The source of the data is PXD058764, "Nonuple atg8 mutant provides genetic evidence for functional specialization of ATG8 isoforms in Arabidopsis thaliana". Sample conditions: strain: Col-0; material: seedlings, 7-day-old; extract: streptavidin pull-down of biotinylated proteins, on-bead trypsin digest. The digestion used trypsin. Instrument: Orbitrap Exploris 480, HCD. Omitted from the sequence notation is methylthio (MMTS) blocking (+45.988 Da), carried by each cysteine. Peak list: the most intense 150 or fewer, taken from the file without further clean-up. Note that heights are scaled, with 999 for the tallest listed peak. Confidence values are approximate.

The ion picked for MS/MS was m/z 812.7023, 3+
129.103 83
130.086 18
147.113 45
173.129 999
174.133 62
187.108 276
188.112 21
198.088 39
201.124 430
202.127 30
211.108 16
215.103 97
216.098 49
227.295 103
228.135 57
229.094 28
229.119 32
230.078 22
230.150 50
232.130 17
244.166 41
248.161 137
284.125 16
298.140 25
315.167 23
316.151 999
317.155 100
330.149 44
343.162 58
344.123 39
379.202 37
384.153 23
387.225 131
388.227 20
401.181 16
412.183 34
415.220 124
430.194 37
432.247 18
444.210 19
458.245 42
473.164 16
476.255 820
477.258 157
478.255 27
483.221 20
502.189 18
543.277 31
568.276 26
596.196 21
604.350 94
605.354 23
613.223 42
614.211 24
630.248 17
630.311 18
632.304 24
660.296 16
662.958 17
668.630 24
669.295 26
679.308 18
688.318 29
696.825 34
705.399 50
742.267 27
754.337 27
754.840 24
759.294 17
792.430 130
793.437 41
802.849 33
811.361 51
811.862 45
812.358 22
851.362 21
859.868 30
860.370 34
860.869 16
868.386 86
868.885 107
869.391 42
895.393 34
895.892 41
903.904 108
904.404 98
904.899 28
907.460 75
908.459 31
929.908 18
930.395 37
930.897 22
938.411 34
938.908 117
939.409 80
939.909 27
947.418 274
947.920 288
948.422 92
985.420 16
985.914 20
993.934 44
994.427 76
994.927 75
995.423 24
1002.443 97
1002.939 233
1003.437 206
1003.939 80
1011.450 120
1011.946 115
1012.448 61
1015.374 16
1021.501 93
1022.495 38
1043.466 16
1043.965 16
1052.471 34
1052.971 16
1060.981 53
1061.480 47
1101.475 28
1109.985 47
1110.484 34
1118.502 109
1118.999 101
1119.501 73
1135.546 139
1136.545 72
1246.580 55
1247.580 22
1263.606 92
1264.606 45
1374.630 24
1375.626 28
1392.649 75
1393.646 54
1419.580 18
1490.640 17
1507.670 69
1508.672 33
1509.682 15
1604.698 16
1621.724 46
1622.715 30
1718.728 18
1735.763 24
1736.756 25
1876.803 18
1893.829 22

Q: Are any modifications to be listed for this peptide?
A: Negative.

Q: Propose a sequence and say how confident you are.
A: SLDVQSANNDEQNNDSTKPMTK
Estimated confidence: 99%

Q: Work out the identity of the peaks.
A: y1 = 147.11; y2 = 248.16; y3 = 379.20; y4 = 476.26; y5 = 604.35; y6 = 705.40; y7 = 792.43; y8 = 907.46; y9 = 1021.50; y10 = 1135.55; y10²⁺ = 568.28; y11 = 1263.61; y11²⁺ = 632.30; y12 = 1392.65; y12²⁺ = 696.83; y13 = 1507.67; y13²⁺ = 754.34; y14 = 1621.72; y15 = 1735.76; y15²⁺ = 868.39; y16²⁺ = 903.90; y17 = 1893.83; y17²⁺ = 947.42; y18²⁺ = 1011.45; y19²⁺ = 1060.98; y20²⁺ = 1118.50; b2 = 201.12; b3 = 316.15; b4 = 415.22; b5 = 543.28; b6 = 630.31; y1-H2O = 129.10; y1-NH3 = 130.09; y2-H2O = 230.15; y4-H2O = 458.25; y11-NH3 = 1246.58; y12-H2O = 1374.63; y12-NH3 = 1375.63; y12-NH3²⁺ = 688.32; y13-NH3 = 1490.64; y14-NH3 = 1604.70; y14-NH3²⁺ = 802.85; y15-NH3 = 1718.73; y15-NH3²⁺ = 859.87; y16-NH3²⁺ = 895.39; y17-NH3 = 1876.80; y17-H2O²⁺ = 938.41; y17-NH3²⁺ = 938.91; y18-H2O²⁺ = 1002.44; y18-NH3²⁺ = 1002.94; y19-NH3²⁺ = 1052.47; y20-NH3²⁺ = 1109.99; b3-H2O = 298.14; a2 = 173.13; a4 = 387.23; internal DV-CO = 187.11; internal QS-H2O = 198.09; internal DV = 215.10; internal QS = 216.10; internal VQ = 228.14; internal NN = 229.09; internal LD = 229.12; internal ND = 230.08; internal VQS = 315.17; internal PMT = 330.15; internal DVQ = 343.16; internal NND = 344.12; internal QSAN = 401.18; internal DVQS = 430.19; internal NNDE = 473.16; a2 M+1 = 174.13; internal DV-CO M+1 = 188.11; b2 M+1 = 202.13; b3 M+1 = 317.16; a4 M+1 = 388.23; y4 M+1 = 477.26; y5 M+1 = 605.35; y13²⁺ M+1 = 754.84; y7 M+1 = 793.44; y15-NH3²⁺ M+1 = 860.37; y15-NH3²⁺ M+2 = 860.87; y15²⁺ M+1 = 868.89; y15²⁺ M+2 = 869.39; y16-NH3²⁺ M+1 = 895.89; y16²⁺ M+1 = 904.40; y16²⁺ M+2 = 904.90; y8 M+1 = 908.46; y17-NH3²⁺ M+1 = 939.41; y17-NH3²⁺ M+2 = 939.91; y17²⁺ M+1 = 947.92; y17²⁺ M+2 = 948.42; y18-NH3²⁺ M+1 = 1003.44; y18-NH3²⁺ M+2 = 1003.94; y18²⁺ M+1 = 1011.95; y18²⁺ M+2 = 1012.45; y19-NH3²⁺ M+1 = 1052.97; y19²⁺ M+1 = 1061.48; y20-NH3²⁺ M+1 = 1110.48; y20²⁺ M+1 = 1119.00; y20²⁺ M+2 = 1119.50; y10 M+1 = 1136.55; y11-NH3 M+1 = 1247.58; y11 M+1 = 1264.61; y12 M+1 = 1393.65; y13 M+1 = 1508.67; y13 M+2 = 1509.68; y14 M+1 = 1622.72; y15 M+1 = 1736.76

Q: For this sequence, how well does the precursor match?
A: Theory gives m/z 812.7030; the error is then -0.8 ppm.

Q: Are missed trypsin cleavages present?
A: No site was missed.

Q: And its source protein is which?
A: Coilin (COIL, Q8RWK8), residues 209 to 230.